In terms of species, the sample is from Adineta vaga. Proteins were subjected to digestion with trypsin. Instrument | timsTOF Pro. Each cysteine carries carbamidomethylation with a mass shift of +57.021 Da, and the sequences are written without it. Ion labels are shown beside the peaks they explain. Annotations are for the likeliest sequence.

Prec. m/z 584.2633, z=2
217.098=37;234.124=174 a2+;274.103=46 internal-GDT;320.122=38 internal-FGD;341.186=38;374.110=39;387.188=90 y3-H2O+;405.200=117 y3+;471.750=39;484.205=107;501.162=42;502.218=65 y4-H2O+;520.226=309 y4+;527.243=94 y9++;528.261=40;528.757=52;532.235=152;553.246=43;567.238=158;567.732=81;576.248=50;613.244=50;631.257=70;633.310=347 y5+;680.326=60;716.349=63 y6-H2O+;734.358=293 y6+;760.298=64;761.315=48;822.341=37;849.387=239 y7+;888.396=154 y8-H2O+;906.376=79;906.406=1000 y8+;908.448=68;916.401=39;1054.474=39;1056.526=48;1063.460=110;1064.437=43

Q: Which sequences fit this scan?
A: NFGDTLDEEK, 0.99

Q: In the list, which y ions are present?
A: y3, y4, y5, y6, y7, y8 and y9.

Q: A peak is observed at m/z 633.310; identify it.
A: The signal at m/z 633.310 is annotated y5+: the last 5 residues (LDEEK), charge 1+.

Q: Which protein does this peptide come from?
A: Polyadenylate-binding protein (IZO911_LOCUS37954, A0A813X2Z9, Adineta steineri), residues 201 to 210 (other genes whose proteins hold it: 2).